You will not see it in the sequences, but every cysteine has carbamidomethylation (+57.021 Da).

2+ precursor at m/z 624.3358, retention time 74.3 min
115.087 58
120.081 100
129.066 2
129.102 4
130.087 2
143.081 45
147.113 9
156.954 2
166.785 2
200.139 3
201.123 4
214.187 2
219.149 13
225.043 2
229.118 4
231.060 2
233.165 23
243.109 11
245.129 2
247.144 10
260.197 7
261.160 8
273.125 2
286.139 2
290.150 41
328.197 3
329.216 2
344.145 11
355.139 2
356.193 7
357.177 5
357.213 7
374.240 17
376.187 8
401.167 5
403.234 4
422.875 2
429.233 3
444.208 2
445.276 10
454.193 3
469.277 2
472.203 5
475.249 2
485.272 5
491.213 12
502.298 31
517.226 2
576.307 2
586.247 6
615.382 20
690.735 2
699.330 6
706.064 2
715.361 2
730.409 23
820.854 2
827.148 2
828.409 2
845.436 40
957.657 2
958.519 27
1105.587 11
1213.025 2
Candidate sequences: {"(+43.01)-VFLDDIGANLK": "confident"}
Formula: C56H90N14O18; Calculated monoisotopic mass: 1246.6558 Da; Share of listed intensity explained: 86%; Measured neutral mass: 1246.657 Da
Peak labels: 120.081 immonium F, 115.087 a1, 143.081 b1, 290.150 b2, 845.436 y8, 502.298 y5, 958.519 y9, 730.409 y7, 233.165 int(FL-CO), 615.382 y6, 374.240 y3, 491.213 int(FLDD), 1105.587 y10, 243.109 int(GAN), 344.145 int(LDD), 445.276 y4, 147.113 y1, 376.187 int(FLD), 261.160 int(FL), 260.197 y2, 356.193 int(IGAN), 357.213 y3-NH3, 485.272 y5-NH3, 401.167 int(DDIG), 357.177 int(DIGA), 201.123 int(LD-CO), 129.102 y1-H2O, 229.118 int(LD), 403.234 b3, 828.409 y8-NH3, 130.087 y1-NH3, 231.060 int(DD), 286.139 int(DIG), 129.066 int(GA)

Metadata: Material from Homo sapiens was analysed. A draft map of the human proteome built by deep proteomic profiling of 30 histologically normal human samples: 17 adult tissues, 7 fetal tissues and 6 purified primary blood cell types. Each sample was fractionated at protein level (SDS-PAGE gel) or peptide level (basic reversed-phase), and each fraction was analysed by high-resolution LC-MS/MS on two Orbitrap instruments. Fragmentation type: HCD.